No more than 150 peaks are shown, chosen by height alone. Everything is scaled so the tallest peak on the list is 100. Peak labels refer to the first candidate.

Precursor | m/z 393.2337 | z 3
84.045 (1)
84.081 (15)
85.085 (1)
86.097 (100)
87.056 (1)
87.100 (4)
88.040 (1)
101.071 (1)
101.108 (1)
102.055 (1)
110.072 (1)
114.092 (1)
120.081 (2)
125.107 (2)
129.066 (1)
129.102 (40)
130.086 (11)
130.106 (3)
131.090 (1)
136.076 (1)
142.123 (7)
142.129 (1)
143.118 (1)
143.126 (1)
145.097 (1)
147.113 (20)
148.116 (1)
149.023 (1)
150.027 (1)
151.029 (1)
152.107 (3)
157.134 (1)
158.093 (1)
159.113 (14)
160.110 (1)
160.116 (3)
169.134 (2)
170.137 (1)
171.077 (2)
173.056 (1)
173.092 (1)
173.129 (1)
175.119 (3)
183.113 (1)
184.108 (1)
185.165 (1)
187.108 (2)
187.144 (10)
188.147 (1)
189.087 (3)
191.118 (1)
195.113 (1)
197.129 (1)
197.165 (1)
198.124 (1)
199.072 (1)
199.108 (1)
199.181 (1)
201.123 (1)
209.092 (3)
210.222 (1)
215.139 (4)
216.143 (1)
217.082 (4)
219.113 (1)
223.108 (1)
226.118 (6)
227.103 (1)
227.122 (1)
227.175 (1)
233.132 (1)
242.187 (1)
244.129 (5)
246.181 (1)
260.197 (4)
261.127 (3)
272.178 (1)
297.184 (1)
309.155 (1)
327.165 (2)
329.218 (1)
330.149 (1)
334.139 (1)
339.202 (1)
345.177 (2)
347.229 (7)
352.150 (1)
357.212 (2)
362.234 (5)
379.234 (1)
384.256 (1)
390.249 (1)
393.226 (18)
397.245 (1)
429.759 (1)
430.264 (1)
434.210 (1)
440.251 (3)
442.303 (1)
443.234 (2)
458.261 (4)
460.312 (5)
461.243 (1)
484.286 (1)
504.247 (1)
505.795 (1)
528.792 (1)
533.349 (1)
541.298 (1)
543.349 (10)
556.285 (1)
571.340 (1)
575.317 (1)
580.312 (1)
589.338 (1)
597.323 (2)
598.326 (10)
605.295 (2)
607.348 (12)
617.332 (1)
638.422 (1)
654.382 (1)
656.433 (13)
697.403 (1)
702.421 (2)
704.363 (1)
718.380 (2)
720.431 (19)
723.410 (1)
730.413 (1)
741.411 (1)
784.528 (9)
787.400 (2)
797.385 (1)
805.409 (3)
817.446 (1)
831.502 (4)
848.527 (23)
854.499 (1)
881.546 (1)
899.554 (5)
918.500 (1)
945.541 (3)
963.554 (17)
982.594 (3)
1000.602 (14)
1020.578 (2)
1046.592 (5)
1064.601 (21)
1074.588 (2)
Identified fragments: 147.11 = y1 +K, 260.20 = y2 +I, 347.23 = y3 +S, 460.31 = y4 +L, 607.35 = y5 +M[+15.9949], 720.43 = y6 +I, 848.53 = y7 +K, 963.55 = y8 +D, 1064.60 = y9 +T, 215.14 = b2 +LT, 458.26 = b4 +DK, 571.34 = b5 +I, 718.38 = b6 +M[+15.9949], 918.50 = b8 +LS, 129.10 = y1-H2O, 130.09 = y1-NH3, 242.19 = y2-H2O, 329.22 = y3-H2O, 442.30 = y4-H2O, 589.34 = y5-H2O, 656.43 = y6-CH4SO, 702.42 = y6-H2O, 784.53 = y7-CH4SO, 831.50 = y7-NH3, 899.55 = y8-CH4SO, 945.54 = y8-H2O, 1000.60 = y9-CH4SO, 1046.59 = y9-H2O, 197.13 = b2-H2O, 440.25 = b4-H2O, 654.38 = b6-CH4SO, 854.50 = b8-CH4SO, 187.14 = a2, 430.26 = a4, 543.35 = a5, 173.13 = internal LS-CO, 183.11 = internal LS-H2O, 189.09 = internal TD-CO, 199.07 = internal TD-H2O, 201.12 = internal LS, 217.08 = internal TD, 233.13 = internal IM[+15.9949]-CO, 244.13 = internal DK, 261.13 = internal IM[+15.9949], 327.17 = internal TDK-H2O, 345.18 = internal TDK, 357.21 = internal DKI, 461.24 = internal IM[+15.9949]LS, 504.25 = internal DKIM[+15.9949], 84.08 = imm K-NH3, 86.10 = imm L/I, 88.04 = imm D, 101.11 = imm K, 85.09 = imm K-NH3 isotope, 87.10 = imm L/I isotope, 130.11 = y1-H2O isotope, 131.09 = y1-NH3 isotope, 148.12 = y1 isotope, 188.15 = a2 isotope, 216.14 = b2 isotope
Candidate peptides:
1) LTDKIM[+15.9949]LSIK (confidence 99%)
PTMs: oxidation on M6
Chemical formula: C52H96N12O16S
Error: +0.4 ppm
Bonds covered: 9 of 9
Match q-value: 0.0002

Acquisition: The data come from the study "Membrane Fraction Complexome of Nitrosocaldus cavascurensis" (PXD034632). The biological material was derived from Candidatus Nitrosocaldus cavascurensis. Conditions of this sample: material: cell membrane fraction; medium: freshwater medium with 1 mM ammonium chloride and 1 mM pyruvate; setting: bioreactor batch culture at 68 °C, pH 7.0; extract: n-dodecyl-beta-D-maltoside solubilized membrane proteins, blue-native PAGE gel bands. The digesting enzyme was trypsin. Mass spectrometer used: Q Exactive HF. Processing: isotope clusters collapsed and converted to charge 1; other peaks left as measured.